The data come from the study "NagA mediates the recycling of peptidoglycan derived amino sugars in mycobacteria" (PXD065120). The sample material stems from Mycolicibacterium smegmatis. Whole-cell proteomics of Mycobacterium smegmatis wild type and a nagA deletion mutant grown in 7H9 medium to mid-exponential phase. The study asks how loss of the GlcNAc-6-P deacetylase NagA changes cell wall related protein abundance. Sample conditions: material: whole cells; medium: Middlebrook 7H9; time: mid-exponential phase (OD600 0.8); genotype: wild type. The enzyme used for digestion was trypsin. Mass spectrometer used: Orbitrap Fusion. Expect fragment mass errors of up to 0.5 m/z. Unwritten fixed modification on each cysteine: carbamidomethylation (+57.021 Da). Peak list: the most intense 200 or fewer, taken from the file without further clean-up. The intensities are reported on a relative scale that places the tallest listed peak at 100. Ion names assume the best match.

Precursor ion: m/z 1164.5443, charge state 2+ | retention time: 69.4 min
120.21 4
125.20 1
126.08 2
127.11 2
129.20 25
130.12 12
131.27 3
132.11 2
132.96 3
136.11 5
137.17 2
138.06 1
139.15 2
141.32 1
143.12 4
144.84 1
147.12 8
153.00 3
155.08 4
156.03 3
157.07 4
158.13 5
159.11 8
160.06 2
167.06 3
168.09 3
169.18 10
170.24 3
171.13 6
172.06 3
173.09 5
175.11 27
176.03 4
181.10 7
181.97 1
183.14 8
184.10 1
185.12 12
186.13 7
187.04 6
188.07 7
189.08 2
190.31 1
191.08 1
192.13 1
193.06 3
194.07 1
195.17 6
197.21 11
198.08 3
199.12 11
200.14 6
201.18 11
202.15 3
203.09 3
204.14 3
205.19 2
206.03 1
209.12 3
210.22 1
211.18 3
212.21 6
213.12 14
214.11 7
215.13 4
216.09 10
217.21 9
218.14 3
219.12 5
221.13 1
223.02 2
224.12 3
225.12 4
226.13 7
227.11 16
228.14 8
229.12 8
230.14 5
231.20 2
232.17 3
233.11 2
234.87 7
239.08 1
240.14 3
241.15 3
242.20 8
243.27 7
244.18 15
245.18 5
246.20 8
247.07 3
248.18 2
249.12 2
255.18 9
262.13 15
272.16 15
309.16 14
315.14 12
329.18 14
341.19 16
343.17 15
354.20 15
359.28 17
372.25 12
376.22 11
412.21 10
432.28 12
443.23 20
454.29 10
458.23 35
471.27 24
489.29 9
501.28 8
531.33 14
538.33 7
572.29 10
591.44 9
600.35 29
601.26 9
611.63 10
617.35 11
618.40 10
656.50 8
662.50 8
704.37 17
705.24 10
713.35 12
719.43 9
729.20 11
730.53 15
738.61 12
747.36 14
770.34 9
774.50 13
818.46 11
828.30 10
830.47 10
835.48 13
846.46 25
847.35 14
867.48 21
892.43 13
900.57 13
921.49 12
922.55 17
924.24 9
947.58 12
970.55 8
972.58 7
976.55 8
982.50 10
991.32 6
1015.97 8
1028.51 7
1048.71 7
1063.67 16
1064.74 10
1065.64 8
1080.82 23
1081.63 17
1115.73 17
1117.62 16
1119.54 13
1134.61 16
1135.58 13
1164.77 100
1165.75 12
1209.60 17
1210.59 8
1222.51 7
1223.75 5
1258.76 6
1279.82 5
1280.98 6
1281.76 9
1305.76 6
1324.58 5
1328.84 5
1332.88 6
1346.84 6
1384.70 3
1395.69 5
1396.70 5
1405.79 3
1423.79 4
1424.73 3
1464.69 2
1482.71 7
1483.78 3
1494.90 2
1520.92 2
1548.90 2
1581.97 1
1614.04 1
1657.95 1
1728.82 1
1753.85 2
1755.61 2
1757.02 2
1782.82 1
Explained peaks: 175.11 = y1; 272.16 = y2; 359.28 = y3; 458.23 = y4; 704.37 = y6; 867.48 = y7; 982.50 = y8; 1209.60 = y10; 1324.58 = y11; 1395.69 = y12; 1482.71 = y13; 1728.82 = y15; 186.13 = b2; 372.25 = b4; 471.27 = b5; 600.35 = b6; 747.36 = b7; 846.46 = b8; 1119.54 = b11; 157.07 = y1-H2O; 255.18 = y2-NH3; 1464.69 = y13-H2O; 168.09 = b2-H2O; 169.18 = b2-NH3; 225.12 = b3-H2O; 226.13 = b3-NH3; 354.20 = b4-H2O; 454.29 = b5-NH3; 572.29 = a6; 719.43 = a7; 818.46 = a8; 120.21 = imm F; 136.11 = imm Y; 601.26 = b6 isotope; 705.24 = y6 isotope; 847.35 = b8 isotope; 1210.59 = y10 isotope; 1396.70 = y12 isotope; 1483.78 = y13 isotope
Interpretation: KGGEVEFVSADQVDYMDVSPR (prob. 0.99)
Molecular formula: C100H154N26O36S | Calculated monoisotopic mass: 2327.0740 Da | Matched intensity: 27% | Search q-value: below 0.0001 | Protein: DNA-directed RNA polymerase subunit beta (rpoB, P60281) | Species: Mycolicibacterium smegmatis | Neutral mass: 2327.074 Da